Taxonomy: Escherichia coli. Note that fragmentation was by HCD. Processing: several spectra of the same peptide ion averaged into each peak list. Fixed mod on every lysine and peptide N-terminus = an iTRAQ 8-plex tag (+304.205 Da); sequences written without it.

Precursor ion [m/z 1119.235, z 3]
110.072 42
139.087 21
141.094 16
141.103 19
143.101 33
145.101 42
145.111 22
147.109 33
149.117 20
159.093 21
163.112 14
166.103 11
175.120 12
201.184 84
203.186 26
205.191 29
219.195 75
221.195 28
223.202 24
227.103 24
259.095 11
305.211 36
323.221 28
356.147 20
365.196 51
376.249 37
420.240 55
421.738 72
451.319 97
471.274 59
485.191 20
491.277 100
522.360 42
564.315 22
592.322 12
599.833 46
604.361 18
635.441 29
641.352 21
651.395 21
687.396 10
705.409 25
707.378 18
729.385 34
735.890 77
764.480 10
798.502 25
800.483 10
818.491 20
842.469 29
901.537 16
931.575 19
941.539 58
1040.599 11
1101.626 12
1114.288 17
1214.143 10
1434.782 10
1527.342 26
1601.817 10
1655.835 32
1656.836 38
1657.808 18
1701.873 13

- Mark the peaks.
  110.072 imm. H | 159.093 imm. W | 227.103 int(PE) | 259.095 int(EE) | 305.211 cleaved tag | 356.147 int(PEE) | 365.196 b4²⁺ | 420.240 b1 | 421.738 b5²⁺ | 451.319 y1 | 471.274 b6²⁺ | 485.191 int(PEEE) | 491.277 b2 | 522.360 y2 | 564.315 b7²⁺ | 592.322 b3 | 599.833 b8²⁺ | 635.441 y3 | 641.352 b9-H2O²⁺ | 707.378 b11²⁺ | 729.385 b4 | 735.890 b12²⁺ | 798.502 y4 | 842.469 b5 | 941.539 b6 | 1040.599 y6 | 1601.817 b13 | 1655.835 y11 | 1656.836 y11 M+1

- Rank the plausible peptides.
    N[+0.9840]ATHLVWATGGGMVPEEEMNQYLAK | 99%

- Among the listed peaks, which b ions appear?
  b1, b2, b3, b4, b5, b6, b7, b8, b11, b12 and b13.

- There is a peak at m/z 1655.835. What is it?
  The signal at m/z 1655.835 corresponds to y11, namely the last 11 residues (PEEEMNQYLAK), charge 1+.

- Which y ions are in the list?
  y1, y2, y3, y4, y6 and y11.